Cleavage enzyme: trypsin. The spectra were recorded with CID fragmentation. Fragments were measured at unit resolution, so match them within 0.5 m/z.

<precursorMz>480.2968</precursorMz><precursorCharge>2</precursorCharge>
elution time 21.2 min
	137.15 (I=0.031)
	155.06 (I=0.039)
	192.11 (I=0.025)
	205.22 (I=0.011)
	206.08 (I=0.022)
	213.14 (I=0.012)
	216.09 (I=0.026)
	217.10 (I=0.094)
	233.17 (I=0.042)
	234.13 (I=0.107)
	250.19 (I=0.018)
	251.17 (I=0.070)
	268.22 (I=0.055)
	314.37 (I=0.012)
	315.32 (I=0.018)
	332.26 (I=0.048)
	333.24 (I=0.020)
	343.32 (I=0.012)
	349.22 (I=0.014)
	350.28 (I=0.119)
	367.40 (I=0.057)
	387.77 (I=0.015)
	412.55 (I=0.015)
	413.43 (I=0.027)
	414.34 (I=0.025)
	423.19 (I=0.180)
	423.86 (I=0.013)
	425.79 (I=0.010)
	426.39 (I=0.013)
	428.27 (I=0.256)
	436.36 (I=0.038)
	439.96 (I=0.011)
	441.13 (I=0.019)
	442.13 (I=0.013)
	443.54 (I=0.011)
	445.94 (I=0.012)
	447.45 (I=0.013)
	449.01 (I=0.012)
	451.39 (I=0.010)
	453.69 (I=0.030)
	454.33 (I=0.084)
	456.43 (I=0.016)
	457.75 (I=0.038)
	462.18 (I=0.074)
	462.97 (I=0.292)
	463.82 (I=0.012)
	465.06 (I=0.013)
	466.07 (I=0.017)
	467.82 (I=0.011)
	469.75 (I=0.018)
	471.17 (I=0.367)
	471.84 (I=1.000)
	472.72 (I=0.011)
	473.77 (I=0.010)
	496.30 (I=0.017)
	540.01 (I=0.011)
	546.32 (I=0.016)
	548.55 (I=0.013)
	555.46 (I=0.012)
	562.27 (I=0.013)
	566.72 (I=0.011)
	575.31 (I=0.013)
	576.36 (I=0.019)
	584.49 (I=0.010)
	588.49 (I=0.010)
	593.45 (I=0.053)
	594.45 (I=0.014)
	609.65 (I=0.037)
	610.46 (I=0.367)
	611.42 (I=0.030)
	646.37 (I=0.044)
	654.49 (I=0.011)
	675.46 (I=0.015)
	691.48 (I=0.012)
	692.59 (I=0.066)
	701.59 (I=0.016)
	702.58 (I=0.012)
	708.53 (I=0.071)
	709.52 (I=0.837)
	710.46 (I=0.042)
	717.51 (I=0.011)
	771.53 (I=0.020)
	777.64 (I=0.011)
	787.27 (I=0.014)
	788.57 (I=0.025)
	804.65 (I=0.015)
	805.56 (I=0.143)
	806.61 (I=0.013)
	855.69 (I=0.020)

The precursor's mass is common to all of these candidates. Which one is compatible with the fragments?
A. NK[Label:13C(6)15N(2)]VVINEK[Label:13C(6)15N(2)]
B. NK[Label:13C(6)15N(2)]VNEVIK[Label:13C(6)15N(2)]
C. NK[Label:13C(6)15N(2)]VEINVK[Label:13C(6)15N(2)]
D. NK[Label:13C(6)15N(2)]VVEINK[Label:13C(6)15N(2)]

Candidate B, NK[Label:13C(6)15N(2)]VNEVIK[Label:13C(6)15N(2)].

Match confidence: very high
Assigned peaks: {"709.52": "y6+", "610.46": "y5+", "471.17": "parent-H2O++", "423.19": "y7++", "805.56": "b7+", "350.28": "b3+", "234.13": "b2-NH3+", "367.40": "y3+", "268.22": "y2+", "332.26": "b3-H2O+", "710.46": "y6+ isotope", "233.17": "b2-H2O+", "155.06": "y1+", "436.36": "a4+", "137.15": "y1-H2O+", "611.42": "y5+ isotope", "788.57": "b7-NH3+", "806.61": "b7+ isotope"}